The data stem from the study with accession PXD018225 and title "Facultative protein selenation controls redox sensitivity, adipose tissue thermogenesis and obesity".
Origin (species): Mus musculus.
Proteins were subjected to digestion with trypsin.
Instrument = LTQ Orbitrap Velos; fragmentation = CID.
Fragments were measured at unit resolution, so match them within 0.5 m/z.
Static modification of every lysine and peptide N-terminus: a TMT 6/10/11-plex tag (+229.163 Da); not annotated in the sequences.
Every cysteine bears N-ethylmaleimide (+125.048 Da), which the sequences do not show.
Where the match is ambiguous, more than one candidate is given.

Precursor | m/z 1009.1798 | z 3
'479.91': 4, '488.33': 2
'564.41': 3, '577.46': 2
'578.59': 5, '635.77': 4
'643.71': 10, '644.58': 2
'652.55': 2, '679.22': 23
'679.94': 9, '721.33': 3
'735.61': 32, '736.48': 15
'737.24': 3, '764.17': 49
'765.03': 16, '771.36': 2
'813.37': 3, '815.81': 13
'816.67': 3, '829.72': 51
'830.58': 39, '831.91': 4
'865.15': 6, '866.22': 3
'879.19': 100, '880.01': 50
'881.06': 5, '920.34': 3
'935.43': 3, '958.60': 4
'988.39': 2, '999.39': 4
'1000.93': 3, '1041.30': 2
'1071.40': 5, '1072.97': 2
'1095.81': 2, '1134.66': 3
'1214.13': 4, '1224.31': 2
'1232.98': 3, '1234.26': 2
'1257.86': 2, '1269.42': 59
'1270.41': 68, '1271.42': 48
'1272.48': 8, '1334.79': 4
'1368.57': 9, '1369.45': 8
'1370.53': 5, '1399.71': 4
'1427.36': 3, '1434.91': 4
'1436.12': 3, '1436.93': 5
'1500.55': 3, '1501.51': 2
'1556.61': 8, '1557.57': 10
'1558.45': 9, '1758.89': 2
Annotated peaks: 813.37 is y6; 1041.30 is y7 +C; 1269.42 is y9 +PM; 1368.57 is y10 +V; 1556.61 is y12 +GM; 488.33 is b2 +EE; 958.60 is b4 +IK; 479.91 is b4++; 643.71 is b7++ +PVM; 679.22 is b8++ +A; 735.61 is b9++ +L; 764.17 is b10++ +G; 829.72 is b11++ +M; 879.19 is b12++ +V; 1369.45 is y10 isotope; 1557.57 is y12 isotope
Rank 1: EEIKPVMALGMVPMCSYQMER - 99%
Formula: C126[13C]8H219N29[15N]2O37S5; Bond coverage: 10 of 20; Protein match: Carnitine O-palmitoyltransferase 1, muscle isoform (Cpt1b, Q924X2); Species: Mus musculus; Observed mass: 3024.518 Da